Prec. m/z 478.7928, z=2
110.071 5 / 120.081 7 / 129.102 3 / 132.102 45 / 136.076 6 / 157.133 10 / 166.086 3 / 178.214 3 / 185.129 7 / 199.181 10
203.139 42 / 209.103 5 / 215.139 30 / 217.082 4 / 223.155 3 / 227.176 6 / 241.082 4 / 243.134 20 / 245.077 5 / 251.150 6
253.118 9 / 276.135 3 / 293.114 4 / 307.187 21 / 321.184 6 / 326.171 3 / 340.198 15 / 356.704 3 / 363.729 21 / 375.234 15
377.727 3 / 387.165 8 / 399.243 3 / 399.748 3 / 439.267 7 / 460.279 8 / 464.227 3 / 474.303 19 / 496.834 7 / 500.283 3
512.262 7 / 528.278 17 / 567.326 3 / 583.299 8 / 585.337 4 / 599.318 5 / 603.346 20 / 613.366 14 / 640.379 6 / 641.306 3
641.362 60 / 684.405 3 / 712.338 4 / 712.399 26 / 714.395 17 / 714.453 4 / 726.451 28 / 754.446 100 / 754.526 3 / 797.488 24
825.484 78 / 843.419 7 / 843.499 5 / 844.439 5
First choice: IEREILAL
Confidence: confident
Modified residues: none
Elemental formula: C43H77N11O13
Theoretical neutral mass: 955.5702 Da
Matched intensity: 60%
Bonds covered: 6 of 7
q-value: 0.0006
Neutral mass: 955.571 Da
Order not shown by the fragments: R3-E4
Peaks accounted for:
110.071 5 "n/a" / 120.081 7 "n/a" / 129.102 3 "n/a" / 132.102 45 "y1+" / 136.076 6 "n/a" / 157.133 10 "n/a" / 166.086 3 "n/a" / 178.214 3 "n/a" / 185.129 7 "y2-H2O+" / 199.181 10 "internal IL-CO"
203.139 42 "y2+" / 209.103 5 "n/a" / 215.139 30 "a2+" / 217.082 4 "n/a" / 223.155 3 "n/a" / 227.176 6 "internal IL" / 241.082 4 "n/a" / 243.134 20 "b2+" / 245.077 5 "n/a" / 251.150 6 "n/a"
253.118 9 "n/a" / 276.135 3 "n/a" / 293.114 4 "n/a" / 307.187 21 "n/a" / 321.184 6 "b5++" / 326.171 3 "n/a" / 340.198 15 "n/a" / 356.704 3 "n/a" / 363.729 21 "n/a" / 375.234 15 "n/a"
377.727 3 "b6++" / 387.165 8 "n/a" / 399.243 3 "n/a" / 399.748 3 "n/a" / 439.267 7 "n/a" / 460.279 8 "n/a" / 464.227 3 "n/a" / 474.303 19 "n/a" / 496.834 7 "n/a" / 500.283 3 "a4+"
512.262 7 "n/a" / 528.278 17 "b4+" / 567.326 3 "n/a" / 583.299 8 "n/a" / 585.337 4 "n/a" / 599.318 5 "n/a" / 603.346 20 "n/a" / 613.366 14 "a5+" / 640.379 6 "n/a" / 641.306 3 "n/a"
641.362 60 "b5+" / 684.405 3 "n/a" / 712.338 4 "n/a" / 712.399 26 "n/a" / 714.395 17 "n/a" / 714.453 4 "y6+" / 726.451 28 "a6+" / 754.446 100 "b6+" / 754.526 3 "n/a" / 797.488 24 "a7+"
825.484 78 "b7+" / 843.419 7 "n/a" / 843.499 5 "y7+" / 844.439 5 "n/a"

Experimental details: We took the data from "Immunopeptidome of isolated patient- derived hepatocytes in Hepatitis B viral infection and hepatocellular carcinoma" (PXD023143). The biological material was derived from Homo sapiens. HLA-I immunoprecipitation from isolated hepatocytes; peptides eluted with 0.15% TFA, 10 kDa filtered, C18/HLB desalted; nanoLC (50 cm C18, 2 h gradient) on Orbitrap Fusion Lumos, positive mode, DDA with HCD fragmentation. Conditions of this sample: extract: HLA-I bound peptides (immunoprecipitation). The experiment did not involve protease digestion of the sample. Instrument and fragmentation method: Orbitrap Fusion Lumos, HCD.